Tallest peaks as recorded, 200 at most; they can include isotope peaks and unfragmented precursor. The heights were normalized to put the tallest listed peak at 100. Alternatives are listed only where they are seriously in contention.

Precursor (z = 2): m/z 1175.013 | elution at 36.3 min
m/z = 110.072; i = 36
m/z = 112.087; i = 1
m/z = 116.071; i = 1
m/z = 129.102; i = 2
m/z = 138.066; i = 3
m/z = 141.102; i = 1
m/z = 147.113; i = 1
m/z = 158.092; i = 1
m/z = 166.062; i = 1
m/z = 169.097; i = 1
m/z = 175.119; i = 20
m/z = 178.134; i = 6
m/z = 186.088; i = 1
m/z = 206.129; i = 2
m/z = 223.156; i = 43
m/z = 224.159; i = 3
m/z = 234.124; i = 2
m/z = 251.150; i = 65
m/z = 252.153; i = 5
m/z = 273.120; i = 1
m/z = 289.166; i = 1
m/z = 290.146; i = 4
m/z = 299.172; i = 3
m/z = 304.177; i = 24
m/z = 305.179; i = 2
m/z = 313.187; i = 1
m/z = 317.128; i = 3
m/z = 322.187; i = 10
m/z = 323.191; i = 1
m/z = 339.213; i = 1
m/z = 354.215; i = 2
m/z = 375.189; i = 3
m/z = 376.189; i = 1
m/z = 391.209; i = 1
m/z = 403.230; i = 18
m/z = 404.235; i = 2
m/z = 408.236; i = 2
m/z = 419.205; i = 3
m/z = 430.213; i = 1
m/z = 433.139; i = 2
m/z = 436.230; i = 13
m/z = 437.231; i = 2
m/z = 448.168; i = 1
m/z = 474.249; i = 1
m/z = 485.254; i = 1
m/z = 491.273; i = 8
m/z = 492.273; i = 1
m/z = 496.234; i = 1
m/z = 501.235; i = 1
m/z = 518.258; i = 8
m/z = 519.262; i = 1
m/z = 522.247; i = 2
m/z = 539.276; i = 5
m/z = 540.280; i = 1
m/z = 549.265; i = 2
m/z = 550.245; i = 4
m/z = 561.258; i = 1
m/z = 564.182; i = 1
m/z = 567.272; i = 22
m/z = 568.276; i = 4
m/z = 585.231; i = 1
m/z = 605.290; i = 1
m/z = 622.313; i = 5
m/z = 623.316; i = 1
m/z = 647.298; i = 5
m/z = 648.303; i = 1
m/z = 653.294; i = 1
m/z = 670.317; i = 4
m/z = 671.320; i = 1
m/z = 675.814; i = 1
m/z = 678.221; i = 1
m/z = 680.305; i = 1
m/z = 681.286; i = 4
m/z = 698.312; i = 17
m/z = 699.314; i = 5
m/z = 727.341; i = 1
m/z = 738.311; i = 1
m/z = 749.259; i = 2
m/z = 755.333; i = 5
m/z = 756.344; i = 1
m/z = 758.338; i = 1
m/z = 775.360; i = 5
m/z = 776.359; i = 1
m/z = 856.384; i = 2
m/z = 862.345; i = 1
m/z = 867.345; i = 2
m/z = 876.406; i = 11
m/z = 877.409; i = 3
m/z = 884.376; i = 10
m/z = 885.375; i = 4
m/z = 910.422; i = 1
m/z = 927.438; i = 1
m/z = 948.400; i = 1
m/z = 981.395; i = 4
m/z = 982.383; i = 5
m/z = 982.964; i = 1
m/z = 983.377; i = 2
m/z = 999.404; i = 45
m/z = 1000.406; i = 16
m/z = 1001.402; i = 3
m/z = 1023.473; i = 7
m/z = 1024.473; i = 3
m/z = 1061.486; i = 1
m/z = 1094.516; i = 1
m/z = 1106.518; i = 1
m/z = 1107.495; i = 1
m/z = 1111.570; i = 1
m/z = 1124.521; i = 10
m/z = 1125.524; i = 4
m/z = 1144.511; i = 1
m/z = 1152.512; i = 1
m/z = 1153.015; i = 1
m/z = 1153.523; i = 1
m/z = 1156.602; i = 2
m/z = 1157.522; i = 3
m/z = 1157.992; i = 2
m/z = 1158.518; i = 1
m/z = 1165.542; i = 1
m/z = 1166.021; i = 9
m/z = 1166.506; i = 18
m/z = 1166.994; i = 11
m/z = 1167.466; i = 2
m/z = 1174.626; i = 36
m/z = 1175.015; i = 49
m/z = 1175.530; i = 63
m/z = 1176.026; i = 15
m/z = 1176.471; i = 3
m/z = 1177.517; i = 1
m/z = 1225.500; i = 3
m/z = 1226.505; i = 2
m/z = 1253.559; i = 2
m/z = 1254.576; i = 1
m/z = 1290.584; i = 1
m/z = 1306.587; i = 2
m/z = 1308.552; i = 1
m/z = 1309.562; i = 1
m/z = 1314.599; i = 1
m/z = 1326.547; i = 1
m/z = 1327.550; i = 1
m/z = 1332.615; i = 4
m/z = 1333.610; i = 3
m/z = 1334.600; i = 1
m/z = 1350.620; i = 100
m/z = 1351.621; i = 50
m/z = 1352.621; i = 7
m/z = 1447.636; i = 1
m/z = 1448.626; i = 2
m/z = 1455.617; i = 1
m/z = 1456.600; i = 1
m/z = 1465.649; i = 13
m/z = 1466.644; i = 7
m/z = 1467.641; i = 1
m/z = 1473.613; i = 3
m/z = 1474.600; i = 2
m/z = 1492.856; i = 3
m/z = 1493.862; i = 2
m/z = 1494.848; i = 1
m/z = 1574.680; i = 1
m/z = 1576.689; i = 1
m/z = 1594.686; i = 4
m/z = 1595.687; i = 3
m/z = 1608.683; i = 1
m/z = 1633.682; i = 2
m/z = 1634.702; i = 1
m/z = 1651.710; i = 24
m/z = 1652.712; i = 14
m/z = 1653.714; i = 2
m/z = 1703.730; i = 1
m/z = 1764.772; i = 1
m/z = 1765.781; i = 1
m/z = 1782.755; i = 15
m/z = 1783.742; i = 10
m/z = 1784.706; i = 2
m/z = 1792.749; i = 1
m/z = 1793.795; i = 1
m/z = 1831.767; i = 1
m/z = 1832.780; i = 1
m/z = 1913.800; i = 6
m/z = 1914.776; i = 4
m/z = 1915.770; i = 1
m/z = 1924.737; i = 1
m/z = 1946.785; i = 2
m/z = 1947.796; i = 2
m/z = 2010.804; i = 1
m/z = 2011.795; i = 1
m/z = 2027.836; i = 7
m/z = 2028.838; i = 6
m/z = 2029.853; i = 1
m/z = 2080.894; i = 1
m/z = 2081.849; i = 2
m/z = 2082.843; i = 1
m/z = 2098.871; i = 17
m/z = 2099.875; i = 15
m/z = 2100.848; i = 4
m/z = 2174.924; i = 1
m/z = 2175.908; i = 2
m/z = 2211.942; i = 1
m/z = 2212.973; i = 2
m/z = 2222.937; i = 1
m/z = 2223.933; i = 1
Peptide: HLANMMGEDPETFTQEDIDR
How sure: near certain
Next best: nothing close
Molecular formula: C97H149N27O37S2
Calculated mass: 2348.0049 Da
Protein: Small ribosomal subunit protein uS9m (MRPS9, P82933)
Protein positions: 87-106
Ion assignments: 110.072 imm(H); 112.087 imm(R-NH3); 158.092 y_1-NH3; 175.119 y_1; 186.088 int. AN; 223.156 a_2; 224.159 a_2 isotope; 251.150 b_2; 252.153 b_2 isotope; 273.120 y_2-NH3; 290.146 y_2; 299.172 int. LAN; 304.177 b_3-H2O; 305.179 b_3-H2O isotope; 317.128 int. ANM; 322.187 b_3; 323.191 b_3 isotope; 403.230 y_3; 404.235 y_3 isotope; 408.236 a_4; 419.205 b_4-NH3; 430.213 int. LANM; 433.139 int. MGED; 436.230 b_4; 437.231 b_4 isotope; 448.168 int. ANMM; 501.235 y_4-NH3; 518.258 y_4; 519.262 y_4 isotope; 539.276 a_5; 540.280 a_5 isotope; 549.265 b_5-H2O; 550.245 b_5-NH3; 567.272 b_5; 568.276 b_5 isotope; 647.298 y_5; 648.303 y_5 isotope; 670.317 a_6; 671.320 a_6 isotope; 675.814 y_11²⁺; 680.305 b_6-H2O; 681.286 b_6-NH3; 698.312 b_6; 699.314 b_6 isotope; 727.341 a_7; 738.311 b_7-NH3; 755.333 b_7; 758.338 y_6-NH3; 775.360 y_6; 776.359 y_6 isotope; 856.384 a_8; 867.345 b_8-NH3; 876.406 y_7; 877.409 y_7 isotope; 884.376 b_8; 885.375 b_8 isotope; 948.400 y_16-H2O²⁺; 981.395 b_9-H2O; 982.383 b_9-NH3; 999.404 b_9; 1000.406 b_9 isotope; 1001.402 b_9 2nd isotope; 1023.473 y_8; 1024.473 y_8 isotope; 1106.518 y_9-H2O; 1107.495 y_9-NH3; 1124.521 y_9; 1125.524 y_9 isotope; 1166.506 parent-NH3²⁺; 1175.015 parent²⁺; 1225.500 b_11; 1226.505 b_11 isotope; 1253.559 y_10; 1326.547 b_12; 1327.550 b_12 isotope; 1332.615 y_11-H2O; 1333.610 y_11-H2O isotope; 1350.620 y_11; 1351.621 y_11 isotope; 1352.621 y_11 2nd isotope; 1447.636 y_12-H2O; 1448.626 y_12-NH3; 1455.617 b_13-H2O; 1456.600 b_13-NH3; 1465.649 y_12; 1466.644 y_12 isotope; 1467.641 y_12 2nd isotope; 1473.613 b_13; 1576.689 y_13-H2O; 1594.686 y_13; 1595.687 y_13 isotope; 1651.710 y_14; 1652.712 y_14 isotope; 1653.714 y_14 2nd isotope; 1782.755 y_15; 1831.767 b_16; 1832.780 b_16 isotope; 1913.800 y_16; 1946.785 b_17; 1947.796 b_17 isotope; 2010.804 y_17-NH3; 2011.795 y_17-NH3 isotope; 2027.836 y_17; 2028.838 y_17 isotope; 2029.853 y_17 2nd isotope; 2081.849 y_18-NH3; 2082.843 y_18-NH3 isotope; 2098.871 y_18; 2099.875 y_18 isotope; 2211.942 y_19

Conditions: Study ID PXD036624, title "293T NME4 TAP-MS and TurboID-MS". Source organism: Homo sapiens. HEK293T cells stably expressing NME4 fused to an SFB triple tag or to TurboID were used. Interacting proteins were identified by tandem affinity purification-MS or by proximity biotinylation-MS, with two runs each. Experimental condition: strain: HEK293T; material: cells; treatment: bait: NME4. Protease for the digest: trypsin. Instrument: Q Exactive HF (fragmentation by HCD).